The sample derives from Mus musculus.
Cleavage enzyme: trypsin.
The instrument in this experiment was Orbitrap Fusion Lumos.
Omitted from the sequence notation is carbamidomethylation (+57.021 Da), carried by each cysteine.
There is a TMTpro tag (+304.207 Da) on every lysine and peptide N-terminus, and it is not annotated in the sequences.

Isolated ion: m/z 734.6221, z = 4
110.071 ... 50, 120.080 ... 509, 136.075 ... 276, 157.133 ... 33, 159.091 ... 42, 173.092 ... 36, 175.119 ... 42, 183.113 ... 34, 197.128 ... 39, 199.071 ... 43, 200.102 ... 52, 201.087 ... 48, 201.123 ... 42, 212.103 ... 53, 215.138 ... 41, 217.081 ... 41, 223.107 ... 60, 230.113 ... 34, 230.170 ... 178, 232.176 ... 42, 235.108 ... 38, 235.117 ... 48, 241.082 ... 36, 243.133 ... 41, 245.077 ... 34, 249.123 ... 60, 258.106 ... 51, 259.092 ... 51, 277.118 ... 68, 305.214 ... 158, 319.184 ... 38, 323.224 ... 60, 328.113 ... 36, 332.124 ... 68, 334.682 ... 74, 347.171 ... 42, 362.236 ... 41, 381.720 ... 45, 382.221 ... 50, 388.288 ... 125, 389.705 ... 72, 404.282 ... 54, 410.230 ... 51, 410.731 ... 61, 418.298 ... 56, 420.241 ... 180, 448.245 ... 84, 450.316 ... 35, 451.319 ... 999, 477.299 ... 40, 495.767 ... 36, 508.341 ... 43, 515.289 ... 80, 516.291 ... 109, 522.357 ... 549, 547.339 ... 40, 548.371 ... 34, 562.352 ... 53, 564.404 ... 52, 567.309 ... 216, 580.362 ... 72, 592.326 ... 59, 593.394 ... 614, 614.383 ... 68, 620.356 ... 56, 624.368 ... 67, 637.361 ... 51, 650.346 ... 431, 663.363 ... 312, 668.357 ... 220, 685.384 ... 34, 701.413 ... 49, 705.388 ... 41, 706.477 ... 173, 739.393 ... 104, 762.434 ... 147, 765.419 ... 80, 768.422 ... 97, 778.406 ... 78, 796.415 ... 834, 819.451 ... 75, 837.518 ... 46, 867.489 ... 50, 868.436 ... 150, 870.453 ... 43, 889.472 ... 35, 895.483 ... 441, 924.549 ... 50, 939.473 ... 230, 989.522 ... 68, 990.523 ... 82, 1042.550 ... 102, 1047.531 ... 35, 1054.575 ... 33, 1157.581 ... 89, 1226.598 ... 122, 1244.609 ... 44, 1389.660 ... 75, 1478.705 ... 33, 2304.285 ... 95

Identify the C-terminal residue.
K = lysine.

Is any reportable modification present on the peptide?
None.

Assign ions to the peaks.
immonium F: 120.080
immonium Y: 136.075
int. ES-H2O: 199.071
int. AQ: 200.102
int. TQ-H2O: 212.103
int. ES: 217.081
int. TQ: 230.113
int. YA: 235.108
int. EE-H2O: 241.082
int. FT: 249.123
int. EE: 259.092
int. FE: 277.118
cleaved tag: 305.214
int. AQF: 347.171
b1: 420.241
y1: 451.319
y2: 522.357
b2: 567.309
y3: 593.394
b3-H2O: 650.346
b3: 668.357
y4: 706.477
a4: 768.422
b4-H2O: 778.406
b4: 796.415
y5: 837.518
a5: 867.489
b5: 895.483
y6: 924.549
b6: 1042.550
b7: 1157.581
b8-H2O: 1226.598
b8: 1244.609
b9-H2O: 1389.660
b10: 1478.705

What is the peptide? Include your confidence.
DFTQVFDSYAQFEESMIAAK [0.99]

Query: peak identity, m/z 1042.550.
m/z 1042.550 is assigned as b6, that is, the first 6 residues (DFTQVF), charge 1+.